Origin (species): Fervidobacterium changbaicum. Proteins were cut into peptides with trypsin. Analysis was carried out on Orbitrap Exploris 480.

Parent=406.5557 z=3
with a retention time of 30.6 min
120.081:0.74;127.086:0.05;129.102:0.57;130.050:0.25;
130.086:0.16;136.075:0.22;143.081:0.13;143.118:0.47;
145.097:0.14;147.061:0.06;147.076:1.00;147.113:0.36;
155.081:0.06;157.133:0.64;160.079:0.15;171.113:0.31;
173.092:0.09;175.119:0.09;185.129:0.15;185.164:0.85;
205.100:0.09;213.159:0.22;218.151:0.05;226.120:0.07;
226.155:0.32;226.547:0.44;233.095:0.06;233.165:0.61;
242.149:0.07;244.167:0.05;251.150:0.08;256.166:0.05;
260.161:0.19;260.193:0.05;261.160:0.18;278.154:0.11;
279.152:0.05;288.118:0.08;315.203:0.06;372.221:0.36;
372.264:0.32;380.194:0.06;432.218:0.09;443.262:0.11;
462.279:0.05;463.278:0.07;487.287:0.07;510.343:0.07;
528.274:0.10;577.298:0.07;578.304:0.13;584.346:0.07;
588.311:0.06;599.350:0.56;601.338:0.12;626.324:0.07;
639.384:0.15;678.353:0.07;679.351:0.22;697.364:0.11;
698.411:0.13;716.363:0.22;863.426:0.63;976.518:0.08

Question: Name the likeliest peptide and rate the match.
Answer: {"VAAIFDNDPKK": "99%"}

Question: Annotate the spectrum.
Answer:
* 147.113 = y(1)
* 372.264 = y(3)
* 487.287 = y(4)
* 601.338 = y(5)
* 716.363 = y(6)
* 863.426 = y(7)
* 432.218 = y(7)++
* 976.518 = y(8)
* 171.113 = b(2)
* 242.149 = b(3)
* 129.102 = y(1)-H2O
* 130.086 = y(1)-NH3
* 143.118 = a(2)
* 256.166 = internal AAI
* 120.081 = Imm-F

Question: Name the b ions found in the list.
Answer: b2 and b3.